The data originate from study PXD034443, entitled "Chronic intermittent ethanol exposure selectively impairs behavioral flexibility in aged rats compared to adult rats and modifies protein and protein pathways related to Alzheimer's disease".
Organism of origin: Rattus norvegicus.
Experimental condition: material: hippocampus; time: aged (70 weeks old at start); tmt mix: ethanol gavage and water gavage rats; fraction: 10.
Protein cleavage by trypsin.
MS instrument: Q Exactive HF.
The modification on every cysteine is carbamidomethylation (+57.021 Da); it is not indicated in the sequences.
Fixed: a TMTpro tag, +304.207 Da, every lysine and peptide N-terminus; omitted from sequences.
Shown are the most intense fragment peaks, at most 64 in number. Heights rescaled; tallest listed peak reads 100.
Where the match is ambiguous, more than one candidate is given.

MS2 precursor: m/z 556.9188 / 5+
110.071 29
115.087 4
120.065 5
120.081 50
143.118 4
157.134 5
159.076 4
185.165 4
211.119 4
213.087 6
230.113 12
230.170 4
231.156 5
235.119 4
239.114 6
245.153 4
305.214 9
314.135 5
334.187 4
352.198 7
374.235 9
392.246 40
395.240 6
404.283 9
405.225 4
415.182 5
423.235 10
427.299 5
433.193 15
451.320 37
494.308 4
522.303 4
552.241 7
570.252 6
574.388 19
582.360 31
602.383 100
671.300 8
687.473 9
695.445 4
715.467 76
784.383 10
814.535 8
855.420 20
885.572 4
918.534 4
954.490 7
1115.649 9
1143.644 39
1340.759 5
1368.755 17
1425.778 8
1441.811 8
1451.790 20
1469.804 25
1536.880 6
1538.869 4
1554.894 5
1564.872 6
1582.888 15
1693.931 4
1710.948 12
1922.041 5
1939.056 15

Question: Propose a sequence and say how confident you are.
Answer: VQTERPQPQTLQLDFLMK, probability 99%

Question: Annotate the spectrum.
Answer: F immonium = 120.08; b_7 = 1143.64; y_1 = 451.32; y_2 = 582.36; b_10 = 1469.80; b_10-H2O = 1451.79; b_9 = 1368.76; b_14 = 1939.06; b_11 = 1582.89; b_12 = 1710.95; a_7 = 1115.65; cleaved tag = 305.21; b_1 = 404.28; a_10 = 1441.81; b_11-H2O = 1564.87; a_9 = 1340.76; a_11 = 1554.89; b_14-NH3 = 1922.04; b_12-NH3 = 1693.93; b_5 = 918.53; y_3 = 695.45

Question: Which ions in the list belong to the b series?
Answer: b1, b5, b7, b9, b10, b11, b12 and b14.